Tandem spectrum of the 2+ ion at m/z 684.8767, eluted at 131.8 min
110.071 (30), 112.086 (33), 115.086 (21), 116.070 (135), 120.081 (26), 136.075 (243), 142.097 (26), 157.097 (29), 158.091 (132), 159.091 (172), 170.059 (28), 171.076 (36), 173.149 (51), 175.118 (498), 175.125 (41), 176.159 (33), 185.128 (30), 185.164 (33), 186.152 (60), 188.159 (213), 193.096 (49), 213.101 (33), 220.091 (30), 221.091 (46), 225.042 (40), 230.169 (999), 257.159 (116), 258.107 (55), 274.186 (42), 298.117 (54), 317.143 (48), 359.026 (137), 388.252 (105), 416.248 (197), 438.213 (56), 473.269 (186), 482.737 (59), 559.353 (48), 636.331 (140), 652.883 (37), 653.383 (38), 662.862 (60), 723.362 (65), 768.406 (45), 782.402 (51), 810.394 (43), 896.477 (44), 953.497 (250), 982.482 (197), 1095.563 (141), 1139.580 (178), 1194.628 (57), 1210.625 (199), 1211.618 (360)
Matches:
1) (tmt)-WGYSSTAIVR: 99%
Modified residues: a TMT 6/10/11-plex tag on the N-terminus
Elemental formula: C60[13C]4H98N15[15N]O17
Calculated mass: 1367.7400 Da
Error: -0.9 ppm
Bonds covered: 8 of 9
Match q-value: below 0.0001
Order taken from the database: T6-A7
Peak labels: 175.118: y1, 274.186: y2, 559.353: y5, 896.477: y8, 953.497: y9, 416.248: b1, 473.269: b2, 636.331: b3, 723.362: b4, 810.394: b5, 982.482: b7, 1095.563: b8, 1194.628: b9, 158.091: y1-NH3, 257.159: y2-NH3, 388.252: a1, 782.402: a5, 185.128: internal AI, 193.096: internal GY-CO, 221.091: internal GY, 112.086: imm R-NH3, 136.075: imm Y, 159.091: imm W, 230.169: whole tag

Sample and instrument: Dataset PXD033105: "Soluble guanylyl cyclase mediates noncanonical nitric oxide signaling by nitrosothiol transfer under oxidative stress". Species listed for the study: Mus musculus and Rattus norvegicus. Protease: trypsin. The instrument in this experiment was Q Exactive HF.